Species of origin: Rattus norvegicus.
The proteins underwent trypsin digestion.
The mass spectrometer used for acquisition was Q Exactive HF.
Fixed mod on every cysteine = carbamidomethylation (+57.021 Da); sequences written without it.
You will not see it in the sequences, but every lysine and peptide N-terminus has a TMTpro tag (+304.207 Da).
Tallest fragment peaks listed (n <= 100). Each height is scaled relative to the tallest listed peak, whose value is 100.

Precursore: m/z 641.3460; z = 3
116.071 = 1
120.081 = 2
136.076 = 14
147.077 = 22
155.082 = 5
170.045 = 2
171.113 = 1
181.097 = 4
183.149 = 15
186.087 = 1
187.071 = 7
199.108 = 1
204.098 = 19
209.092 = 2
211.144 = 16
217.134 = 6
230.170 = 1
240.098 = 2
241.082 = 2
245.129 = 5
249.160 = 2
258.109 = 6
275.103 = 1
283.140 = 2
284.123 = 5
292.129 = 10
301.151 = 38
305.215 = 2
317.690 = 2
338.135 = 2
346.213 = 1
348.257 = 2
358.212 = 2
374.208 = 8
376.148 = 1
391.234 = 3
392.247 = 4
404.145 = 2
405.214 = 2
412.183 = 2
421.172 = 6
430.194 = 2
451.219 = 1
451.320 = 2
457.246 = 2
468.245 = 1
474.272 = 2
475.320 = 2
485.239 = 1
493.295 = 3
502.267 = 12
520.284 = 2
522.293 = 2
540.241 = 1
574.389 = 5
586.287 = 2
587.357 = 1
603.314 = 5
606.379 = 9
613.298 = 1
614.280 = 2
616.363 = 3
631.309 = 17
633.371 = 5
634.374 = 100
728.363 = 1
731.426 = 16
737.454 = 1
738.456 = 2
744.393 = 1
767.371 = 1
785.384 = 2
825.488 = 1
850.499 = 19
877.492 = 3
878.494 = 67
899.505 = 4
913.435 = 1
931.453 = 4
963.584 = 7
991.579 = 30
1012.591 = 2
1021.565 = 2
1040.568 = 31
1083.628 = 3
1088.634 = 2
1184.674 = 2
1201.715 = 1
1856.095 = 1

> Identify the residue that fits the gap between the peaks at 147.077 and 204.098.
The separation is 57.021, consistent with glycine (G) at residue mass 57.021.

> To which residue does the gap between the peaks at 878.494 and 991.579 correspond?
That is a gap of 113.085, so it matches leucine or isoleucine (L/I) (residue mass 113.084).

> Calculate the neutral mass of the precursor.
1921.016 Da, calculated as (m/z − 1.00728) × 3.

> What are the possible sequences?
{"SELPFLPLYQEPGQ": "firm, 99%"}

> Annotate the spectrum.
120.081  imm F
136.076  imm Y
147.077  y1
155.082  internal PG
183.149  internal LP-CO
186.087  y2-H2O
187.071  y2-NH3
204.098  y2
211.144  internal LP
217.134  internal PF-CO
240.098  internal QE-H2O
245.129  internal PF
258.109  internal QE
283.140  y3-H2O
284.123  y3-NH3
292.129  internal YQ
301.151  y3
305.215  tag ion
358.212  internal LPF
374.208  internal PLY
392.247  b1
405.214  internal LYQ
412.183  y4-H2O
421.172  internal YQE
430.194  y4
493.295  a2
502.267  internal PLYQ
540.241  y5-H2O
606.379  a3
616.363  b3-H2O
631.309  internal PLYQE
634.374  b3
728.363  internal PLYQEP
731.426  b4
850.499  a5
878.494  b5
913.435  y8-H2O
931.453  y8
963.584  a6
991.579  b6
1088.634  b7
1201.715  b8

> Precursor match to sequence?
Using the theoretical m/z of 641.3459, one obtains an error of +0.2 ppm.